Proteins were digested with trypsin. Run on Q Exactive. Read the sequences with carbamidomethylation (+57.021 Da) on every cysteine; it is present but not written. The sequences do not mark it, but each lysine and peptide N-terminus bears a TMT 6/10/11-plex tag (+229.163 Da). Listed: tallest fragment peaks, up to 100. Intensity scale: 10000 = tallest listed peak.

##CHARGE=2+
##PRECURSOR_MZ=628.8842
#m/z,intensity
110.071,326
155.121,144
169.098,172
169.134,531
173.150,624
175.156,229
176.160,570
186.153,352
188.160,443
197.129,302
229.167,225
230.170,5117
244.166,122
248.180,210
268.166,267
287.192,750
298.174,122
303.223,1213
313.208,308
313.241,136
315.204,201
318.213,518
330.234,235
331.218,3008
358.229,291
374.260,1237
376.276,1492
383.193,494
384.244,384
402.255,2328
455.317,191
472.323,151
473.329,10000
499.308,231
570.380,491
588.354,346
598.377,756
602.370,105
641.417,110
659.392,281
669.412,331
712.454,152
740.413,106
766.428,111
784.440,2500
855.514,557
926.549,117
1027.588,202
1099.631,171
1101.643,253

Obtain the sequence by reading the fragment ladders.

The precursor sits at m/z 628.8842 with charge 2+, so the neutral mass is 1255.754 Da.

y-ion series, C-terminus onward, starting at 19.018 (water plus a proton):
y1 376.276: +357.258 = K(+229.16)
y2 473.329: +97.053 = P
y3 588.354: +115.025 = D
y4 659.392: +71.038 = A
y6 855.514: +196.122 = a gap that fits P + V (order open)
y7 926.549: +71.035 = A
Final y -> MH+: 330.21 = T with the terminal +229.16

b series | from N-terminus | start H+ (1.007):
b1 331.218: +330.211 = T with the terminal +229.16
b2 402.255: +71.037 = A
b3 499.308: +97.053 = P
b4 598.377: +99.069 = V
b5 669.412: +71.035 = A
b6 784.440: +115.028 = D
Remaining mass between the last b ion and MH+ - H2O: 454.31 = a gap that fits K(+229.16) + P (order open)

We match the spectrum to TAPVADPK, calculated mass 1255.754 Da.

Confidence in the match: 0.99
Interpreted peaks: y_2 at 473.329; cleaved tag at 230.170; b_1 at 331.218; b_6 at 784.440; b_2 at 402.255; y_1 at 376.276; a_2 at 374.260; a_1 at 303.223; b_4 at 598.377; y_6 at 855.514; internal-PV-CO at 169.134; internal-PVAD at 383.193; a_4 at 570.380; b_2-H2O at 384.244; y_3 at 588.354; b_5 at 669.412; internal-PV at 197.129; y_4 at 659.392; internal-APV at 268.166; b_3 at 499.308; y_2-H2O at 455.317; internal-AP at 169.098; y_7 at 926.549; b_6-H2O at 766.428; a_5 at 641.417